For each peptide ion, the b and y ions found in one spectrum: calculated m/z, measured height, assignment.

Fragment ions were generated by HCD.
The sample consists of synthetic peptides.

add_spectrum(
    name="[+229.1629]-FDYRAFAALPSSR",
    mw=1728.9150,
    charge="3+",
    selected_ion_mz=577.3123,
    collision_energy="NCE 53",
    Mz=[175.119, 223.622, 262.151, 349.183, 377.239, 406.219, 441.737, 446.236, 492.266, 515.271, 550.790, 559.320, 586.309, 619.836, 630.357, 655.329, 701.394, 848.462, 919.500, 1100.573],
    int=[53, 2, 10, 11, 26, 8, 3, 34, 100, 8, 9, 7, 4, 3, 10, 12, 7, 5, 4, 2],
    label=["y1", "y4 2+", "y2", "y3", "b1", "b4 2+", "b5 2+", "y4", "b2", "b6 2+", "b7 2+", "y5", "b8 2+", "y11 2+", "y6", "b3", "y7", "y8", "y9", "b7"]
)

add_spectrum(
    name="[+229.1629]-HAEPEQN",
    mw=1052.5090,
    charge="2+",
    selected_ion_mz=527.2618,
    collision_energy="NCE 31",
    Mz=[133.061, 261.119, 332.684, 367.229, 397.206, 461.235, 487.215, 567.309, 793.404, 921.463],
    int=[9, 15, 15, 10, 21, 15, 15, 100, 38, 10],
    label=["y1", "y2", "b4 2+", "b1", "b5 2+", "b6 2+", "y4", "b3", "b5", "b6"]
)

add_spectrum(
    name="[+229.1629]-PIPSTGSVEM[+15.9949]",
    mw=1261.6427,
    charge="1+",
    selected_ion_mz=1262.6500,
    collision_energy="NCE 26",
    Mz=[295.096, 327.223, 440.307, 537.360, 624.392, 639.265, 725.440, 782.461, 823.350, 869.493, 968.561, 1097.604],
    int=[2, 2, 100, 2, 16, 2, 20, 9, 60, 23, 42, 64],
    label=["y2", "b1", "b2", "b3", "b4", "y6", "b5", "b6", "y8", "b7", "b8", "b9"]
)

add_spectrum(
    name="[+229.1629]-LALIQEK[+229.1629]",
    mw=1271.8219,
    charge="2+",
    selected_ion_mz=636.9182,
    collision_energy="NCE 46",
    Mz=[343.254, 376.276, 414.291, 505.318, 527.375, 633.377, 640.460, 746.461, 768.518, 859.545, 897.561, 930.582],
    int=[72, 32, 100, 18, 60, 18, 14, 9, 5, 3, 2, 4],
    label=["b1", "y1", "b2", "y2", "b3", "y3", "b4", "y4", "b5", "y5", "b6", "y6"]
)

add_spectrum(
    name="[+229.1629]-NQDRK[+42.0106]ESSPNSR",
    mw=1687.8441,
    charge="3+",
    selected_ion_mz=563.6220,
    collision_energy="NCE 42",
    Mz=[175.119, 372.204, 472.272, 473.247, 551.784, 560.279, 565.294, 587.299, 608.810, 647.311, 743.400, 776.353],
    int=[100, 33, 42, 81, 44, 50, 49, 76, 40, 89, 93, 56],
    label=["y1", "b4 2+", "b2", "y4", "y9 2+", "y5", "b7 2+", "b3", "b8 2+", "y6", "b4", "y7"]
)

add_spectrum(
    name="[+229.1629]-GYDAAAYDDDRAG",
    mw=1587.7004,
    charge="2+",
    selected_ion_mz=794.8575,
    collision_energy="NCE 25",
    Mz=[287.192, 303.178, 418.204, 450.255, 533.231, 565.282, 636.319, 648.258, 707.356, 721.823, 757.341, 778.393, 811.322, 882.359, 941.457, 953.396, 1024.433, 1056.484, 1139.460, 1171.510, 1286.537],
    int=[5, 45, 100, 7, 37, 63, 7, 5, 12, 34, 14, 16, 4, 5, 8, 5, 39, 25, 4, 43, 16],
    label=["b1", "y3", "y4", "b2", "y5", "b3", "b4", "y6", "b5", "b11 2+", "b12 2+", "b6", "y7", "y8", "b7", "y9", "y10", "b8", "y11", "b9", "b10"]
)

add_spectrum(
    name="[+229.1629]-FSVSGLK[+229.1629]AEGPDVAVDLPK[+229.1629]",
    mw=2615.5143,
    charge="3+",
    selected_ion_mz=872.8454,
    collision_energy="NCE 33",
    Mz=[376.276, 377.239, 436.276, 464.271, 473.328, 563.339, 586.413, 589.371, 624.889, 650.371, 689.411, 701.440, 707.393, 717.922, 800.508, 820.477, 823.961, 871.545, 873.496, 899.030, 909.014, 958.548, 970.613, 984.083, 1016.062, 1027.599, 1072.604, 1077.133, 1120.649, 1121.130, 1177.734, 1182.693, 1239.715, 1248.772, 1368.757, 1377.814, 1434.836, 1439.794, 1646.915],
    int=[24, 16, 3, 17, 100, 11, 51, 20, 12, 8, 34, 18, 9, 15, 10, 11, 70, 12, 48, 2, 20, 7, 11, 2, 37, 5, 5, 1, 4, 4, 4, 4, 7, 3, 2, 4, 2, 3, 2],
    label=["y1", "b1", "y6 2+", "b2", "y2", "b3", "y3", "b7 2+", "b8 2+", "b4", "b9 2+", "y4", "b5", "b10 2+", "y5", "b6", "b12 2+", "y6", "b13 2+", "y13 2+", "b14 2+", "b15 2+", "y7", "y15 2+", "b16 2+", "y16 2+", "b17 2+", "y17 2+", "y18 2+", "b18 2+", "b7", "y9", "y10", "b8", "y11", "b9", "b10", "y12", "b12"]
)

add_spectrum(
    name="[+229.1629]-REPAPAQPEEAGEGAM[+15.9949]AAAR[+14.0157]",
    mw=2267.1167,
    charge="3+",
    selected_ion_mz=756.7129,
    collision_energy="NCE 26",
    Mz=[189.135, 342.206, 426.250, 490.280, 515.314, 538.806, 603.327, 645.293, 667.849, 677.340, 683.404, 703.367, 731.878, 793.367, 796.399, 806.383, 860.429, 863.404, 877.412, 934.441, 979.552, 1040.502, 1063.484, 1289.579],
    int=[11, 5, 5, 100, 9, 5, 32, 56, 48, 25, 7, 42, 15, 8, 36, 6, 8, 21, 7, 20, 27, 8, 9, 20],
    label=["y1", "b4 2+", "b6 2+", "b7 2+", "b2", "b8 2+", "b9 2+", "y13 2+", "b10 2+", "y7", "b4", "b11 2+", "b12 2+", "y16 2+", "b13 2+", "y8", "b15 2+", "y9", "y18 2+", "y10", "b7", "b19 2+", "y11", "y13"]
)

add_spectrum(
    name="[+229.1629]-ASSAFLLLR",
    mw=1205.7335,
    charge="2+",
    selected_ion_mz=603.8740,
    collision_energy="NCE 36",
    Mz=[175.119, 288.203, 301.207, 388.239, 401.287, 475.271, 514.371, 546.308, 661.440, 693.377, 732.477, 806.461, 819.509, 906.541, 919.545, 1032.629],
    int=[100, 9, 22, 9, 5, 8, 4, 34, 5, 77, 5, 76, 8, 23, 39, 12],
    label=["y1", "y2", "b1", "b2", "y3", "b3", "y4", "b4", "y5", "b5", "y6", "b6", "y7", "y8", "b7", "b8"]
)

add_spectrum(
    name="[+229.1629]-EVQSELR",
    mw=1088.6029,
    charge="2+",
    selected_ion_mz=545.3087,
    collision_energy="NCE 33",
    Mz=[175.119, 288.203, 359.213, 458.281, 586.340, 632.336, 673.372, 731.405, 802.414, 915.498],
    int=[38, 100, 17, 8, 9, 5, 10, 13, 81, 19],
    label=["y1", "y2", "b1", "b2", "b3", "y5", "b4", "y6", "b5", "b6"]
)

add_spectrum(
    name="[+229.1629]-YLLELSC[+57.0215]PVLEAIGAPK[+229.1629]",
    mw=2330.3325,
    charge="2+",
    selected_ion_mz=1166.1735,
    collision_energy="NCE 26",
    Mz=[376.276, 393.234, 473.328, 506.318, 544.366, 601.387, 619.402, 714.471, 748.444, 785.508, 861.528, 914.551, 948.560, 1027.635, 1108.591, 1126.703, 1223.756, 1304.712, 1383.787, 1417.796, 1470.819, 1546.839, 1583.903, 1617.876, 1712.945, 1730.960, 1787.981, 1826.030, 1859.019, 1939.114],
    int=[4, 13, 100, 17, 12, 47, 20, 14, 34, 19, 32, 11, 23, 10, 31, 2, 35, 11, 13, 9, 19, 11, 9, 9, 6, 11, 5, 3, 15, 2],
    label=["y1", "b1", "y2", "b2", "y3", "y4", "b3", "y5", "b4", "y6", "b5", "y7", "b6", "y8", "b7", "y9", "y10", "b9", "y11", "b10", "y12", "b11", "y13", "b12", "y14", "b13", "b14", "y15", "b15", "y16"]
)

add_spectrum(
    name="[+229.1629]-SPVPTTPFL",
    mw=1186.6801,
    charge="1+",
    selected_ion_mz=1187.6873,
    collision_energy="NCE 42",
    Mz=[279.170, 317.202, 376.223, 414.255, 477.271, 513.323, 610.376, 711.424],
    int=[21, 100, 21, 21, 3, 51, 2, 5],
    label=["y2", "b1", "y3", "b2", "y4", "b3", "b4", "b5"]
)